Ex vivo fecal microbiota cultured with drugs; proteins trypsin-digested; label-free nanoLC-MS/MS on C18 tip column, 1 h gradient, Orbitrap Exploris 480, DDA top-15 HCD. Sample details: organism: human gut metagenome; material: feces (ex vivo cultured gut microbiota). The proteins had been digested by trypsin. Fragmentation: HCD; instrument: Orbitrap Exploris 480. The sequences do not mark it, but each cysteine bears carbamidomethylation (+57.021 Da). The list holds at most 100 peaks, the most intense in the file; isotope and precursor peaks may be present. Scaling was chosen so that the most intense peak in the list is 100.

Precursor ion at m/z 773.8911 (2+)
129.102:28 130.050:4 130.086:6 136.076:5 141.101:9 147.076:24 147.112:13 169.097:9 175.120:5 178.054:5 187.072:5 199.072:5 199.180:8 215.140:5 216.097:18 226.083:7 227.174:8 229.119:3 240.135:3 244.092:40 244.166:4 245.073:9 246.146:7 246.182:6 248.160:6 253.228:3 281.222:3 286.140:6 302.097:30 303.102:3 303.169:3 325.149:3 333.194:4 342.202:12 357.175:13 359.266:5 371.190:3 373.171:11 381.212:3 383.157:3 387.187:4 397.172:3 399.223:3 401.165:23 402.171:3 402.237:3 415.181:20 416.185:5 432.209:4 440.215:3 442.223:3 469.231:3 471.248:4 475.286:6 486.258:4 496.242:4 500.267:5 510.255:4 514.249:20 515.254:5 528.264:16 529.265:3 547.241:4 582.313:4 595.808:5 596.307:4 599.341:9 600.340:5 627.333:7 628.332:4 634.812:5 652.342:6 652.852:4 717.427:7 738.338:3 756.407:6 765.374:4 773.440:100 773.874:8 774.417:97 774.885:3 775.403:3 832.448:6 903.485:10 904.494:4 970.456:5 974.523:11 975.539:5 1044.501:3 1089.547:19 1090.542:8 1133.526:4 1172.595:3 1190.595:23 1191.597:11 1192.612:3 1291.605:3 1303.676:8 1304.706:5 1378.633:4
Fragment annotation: y1-H2O (129.102), y1-NH3 (130.086), y1 (147.112), a2 (216.097), b2-H2O (226.083), b2 (244.092), y2 (246.182), b3 (357.175), b4-H2O (440.215), y5 (475.286), y12++ (595.808), y12++ isotope (596.307), y13++ (652.342), y7 (717.427), parent-NH3++ (765.374), y8 (832.448), y9 (903.485), y9 isotope (904.494), y10 (974.523), y11 (1089.547), y11 isotope (1090.542), y12-H2O (1172.595), y12 (1190.595), y12 isotope (1191.597), y13 (1303.676)
Hits: {"NELTDAADNKGTAVK": "99%"}
Monoisotopic mass: 1545.7635 Da
Mass error: +2.7 ppm
Intensity explained: 29%
Backbone bonds with an ion: 10 of 14
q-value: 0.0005
Observed mass: 1545.768 Da